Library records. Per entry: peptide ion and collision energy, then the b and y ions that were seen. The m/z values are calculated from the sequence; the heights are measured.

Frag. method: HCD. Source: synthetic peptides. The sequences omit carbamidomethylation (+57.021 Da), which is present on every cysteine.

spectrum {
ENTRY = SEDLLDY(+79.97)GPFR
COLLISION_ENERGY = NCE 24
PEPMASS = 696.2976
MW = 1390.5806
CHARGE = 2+
# Ion m/z | RA | label
175.119 | 14 | y_1
217.082 | 18 | b_2
332.109 | 58 | b_3
419.240 | 5 | y_3
445.193 | 36 | b_4
474.205 | 4 | y_7²⁺
476.262 | 27 | y_4
558.277 | 18 | b_5
588.260 | 10 | y_9²⁺
673.304 | 5 | b_6
719.291 | 27 | y_5
834.318 | 100 | y_6
947.402 | 81 | y_7
1060.486 | 11 | y_8
1175.513 | 23 | y_9
}

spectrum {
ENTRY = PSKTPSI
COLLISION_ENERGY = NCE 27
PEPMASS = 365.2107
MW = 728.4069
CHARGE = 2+
# Ion m/z | RA | label
132.102 | 76 | y_1
185.092 | 21 | b_2
219.134 | 56 | y_2
256.147 | 9 | b_5²⁺
299.663 | 33 | b_6²⁺
313.187 | 15 | b_3
316.187 | 82 | y_3
414.235 | 37 | b_4
417.234 | 25 | y_4
511.287 | 11 | b_5
545.329 | 21 | y_5
598.320 | 18 | b_6
632.361 | 100 | y_6
}

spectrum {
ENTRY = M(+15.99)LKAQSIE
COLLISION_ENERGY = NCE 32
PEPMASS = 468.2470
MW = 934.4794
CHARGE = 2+
# Ion m/z | RA | label
148.060 | 100 | y_1
261.127 | 8 | b_2
261.145 | 10 | y_2
294.662 | 2 | b_5²⁺
338.178 | 15 | b_6²⁺
389.222 | 7 | b_3
460.259 | 16 | b_4
588.317 | 23 | b_5
675.349 | 100 | b_6
788.433 | 10 | b_7
}

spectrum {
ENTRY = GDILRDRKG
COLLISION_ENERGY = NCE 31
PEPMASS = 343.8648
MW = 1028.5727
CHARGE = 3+
# Ion m/z | RA | label
173.056 | 7 | b_2
180.621 | 3 | y_3²⁺
204.134 | 2 | y_2
316.185 | 7 | y_5²⁺
360.235 | 7 | y_3
372.727 | 74 | y_6²⁺
429.269 | 100 | y_7²⁺
475.262 | 6 | y_4
477.778 | 7 | b_8²⁺
486.783 | 44 | y_8²⁺
}

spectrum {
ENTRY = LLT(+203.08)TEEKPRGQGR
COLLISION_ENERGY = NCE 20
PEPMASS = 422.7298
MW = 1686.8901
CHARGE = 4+
# Ion m/z | RA | label
227.175 | 100 | b_2
399.738 | 16 | y_7²⁺
464.260 | 12 | y_8²⁺
487.915 | 52 | y_11³⁺
525.609 | 22 | y_12³⁺
528.781 | 24 | y_9²⁺
579.305 | 70 | y_10²⁺
}

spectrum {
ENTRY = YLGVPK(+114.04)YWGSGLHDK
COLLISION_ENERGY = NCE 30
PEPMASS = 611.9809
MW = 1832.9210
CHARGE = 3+
# Ion m/z | RA | label
147.113 | 2 | y_1
262.140 | 2 | y_2
277.155 | 9 | b_2
334.176 | 12 | b_3
399.199 | 3 | y_3
433.245 | 1 | b_4
569.304 | 2 | y_5
652.823 | 2 | y_10²⁺
656.336 | 2 | y_6
701.349 | 100 | y_11²⁺
713.358 | 5 | y_7
750.883 | 3 | y_12²⁺
779.394 | 6 | y_13²⁺
835.936 | 2 | y_14²⁺
899.437 | 7 | y_8
1062.500 | 7 | y_9
1401.691 | 2 | y_11
}

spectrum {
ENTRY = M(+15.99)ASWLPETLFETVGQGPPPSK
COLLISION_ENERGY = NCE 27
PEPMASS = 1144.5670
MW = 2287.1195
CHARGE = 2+
# Ion m/z | RA | label
219.080 | 17 | b_2
306.112 | 7 | b_3
428.250 | 6 | y_4
492.191 | 16 | b_4
525.303 | 14 | y_5
582.325 | 15 | y_6
605.275 | 36 | b_5
767.405 | 18 | y_8
842.433 | 13 | y_16²⁺
866.473 | 6 | y_9
967.521 | 9 | y_10
1045.502 | 5 | b_9
1096.563 | 12 | y_11
1243.632 | 19 | y_12
1356.716 | 8 | y_13
1457.763 | 7 | y_14
1683.859 | 100 | y_16
1796.943 | 11 | y_17
}

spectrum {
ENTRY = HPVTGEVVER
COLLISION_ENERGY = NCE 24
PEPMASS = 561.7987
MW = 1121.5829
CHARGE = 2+
# Ion m/z | RA | label
175.119 | 5 | y_1
235.119 | 40 | b_2
316.174 | 5 | y_5²⁺
334.187 | 3 | b_3
435.235 | 2 | b_4
493.269 | 100 | y_9²⁺
502.298 | 3 | y_4
621.299 | 2 | b_6
688.362 | 6 | y_6
789.410 | 20 | y_7
888.479 | 36 | y_8
948.479 | 2 | b_9
985.531 | 33 | y_9
}

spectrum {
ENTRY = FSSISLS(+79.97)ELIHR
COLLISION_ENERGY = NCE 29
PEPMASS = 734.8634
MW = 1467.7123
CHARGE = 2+
# Ion m/z | RA | label
175.119 | 61 | y_1
235.108 | 39 | b_2
312.178 | 96 | y_2
322.140 | 35 | b_3
425.262 | 43 | y_3
517.755 | 34 | y_8²⁺
538.346 | 20 | y_4
574.297 | 22 | y_9²⁺
617.813 | 60 | y_10²⁺
661.329 | 40 | y_11²⁺
667.389 | 21 | y_5
834.387 | 48 | y_6
947.471 | 31 | y_7
1034.503 | 100 | y_8
1234.619 | 16 | y_10
}

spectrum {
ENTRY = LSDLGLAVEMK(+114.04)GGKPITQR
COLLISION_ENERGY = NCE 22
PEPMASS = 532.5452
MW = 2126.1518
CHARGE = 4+
# Ion m/z | RA | label
201.123 | 46 | b_2
307.685 | 12 | y_5²⁺
316.150 | 20 | b_3
410.564 | 6 | y_10³⁺
428.754 | 14 | y_8²⁺
453.578 | 8 | y_11³⁺
486.256 | 36 | b_5
486.601 | 21 | y_12³⁺
510.280 | 16 | y_13³⁺
549.823 | 16 | y_9²⁺
566.982 | 37 | y_15³⁺
599.340 | 14 | b_6
604.677 | 34 | y_16³⁺
614.362 | 30 | y_5
615.343 | 44 | y_10²⁺
643.019 | 75 | y_17³⁺
670.377 | 24 | b_7
672.030 | 100 | y_18³⁺
679.864 | 82 | y_11²⁺
729.398 | 63 | y_12²⁺
757.406 | 5 | b_14²⁺
764.917 | 73 | y_13²⁺
769.445 | 4 | b_8
821.459 | 9 | y_14²⁺
849.970 | 36 | y_15²⁺
856.500 | 4 | y_8
}

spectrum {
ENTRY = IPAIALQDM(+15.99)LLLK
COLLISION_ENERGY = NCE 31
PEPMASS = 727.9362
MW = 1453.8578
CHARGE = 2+
# Ion m/z | RA | label
147.113 | 17 | y_1
211.144 | 30 | b_2
260.197 | 22 | y_2
282.181 | 86 | b_3
373.281 | 7 | y_3
395.265 | 20 | b_4
466.302 | 33 | b_5
486.365 | 5 | y_4
495.289 | 1 | y_8²⁺
579.386 | 5 | b_6
587.349 | 5 | y_10²⁺
633.400 | 11 | y_5
671.394 | 100 | y_12²⁺
707.445 | 4 | b_7
748.427 | 18 | y_6
822.472 | 6 | b_8
876.486 | 35 | y_7
969.507 | 9 | b_9
989.570 | 48 | y_8
1060.607 | 76 | y_9
1082.591 | 15 | b_10
1173.691 | 26 | y_10
1195.676 | 10 | b_11
1244.728 | 32 | y_11
1341.781 | 8 | y_12
}